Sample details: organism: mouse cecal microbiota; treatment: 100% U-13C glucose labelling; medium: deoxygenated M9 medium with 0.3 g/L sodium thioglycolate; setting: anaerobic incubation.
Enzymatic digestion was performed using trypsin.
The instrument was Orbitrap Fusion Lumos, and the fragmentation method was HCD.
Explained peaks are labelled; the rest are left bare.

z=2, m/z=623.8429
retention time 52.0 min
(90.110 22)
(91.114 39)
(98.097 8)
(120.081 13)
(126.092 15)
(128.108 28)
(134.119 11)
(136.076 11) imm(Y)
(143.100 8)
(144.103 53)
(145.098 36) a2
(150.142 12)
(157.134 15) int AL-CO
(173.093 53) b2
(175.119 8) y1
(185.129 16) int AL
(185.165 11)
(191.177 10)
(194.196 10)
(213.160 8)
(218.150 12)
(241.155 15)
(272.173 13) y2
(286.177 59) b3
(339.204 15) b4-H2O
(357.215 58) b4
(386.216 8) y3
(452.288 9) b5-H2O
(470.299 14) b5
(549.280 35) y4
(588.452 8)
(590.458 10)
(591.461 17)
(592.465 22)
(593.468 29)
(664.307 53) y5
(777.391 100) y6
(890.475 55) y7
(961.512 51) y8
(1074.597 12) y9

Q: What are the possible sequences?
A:
#1 TALAILDYNPR: secure, 99%

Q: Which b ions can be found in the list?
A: b2, b3, b4 and b5.

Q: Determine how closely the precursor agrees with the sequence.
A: The theoretical value, m/z 623.8431, yields a relative error of -0.4 ppm.

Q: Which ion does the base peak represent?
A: You are looking at y6 at m/z 777.391, which corresponds to the last 6 residues (LDYNPR), charge 1+.

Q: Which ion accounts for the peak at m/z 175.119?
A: The identity of the m/z 175.119 peak is y1: the last residue (R), charge 1+.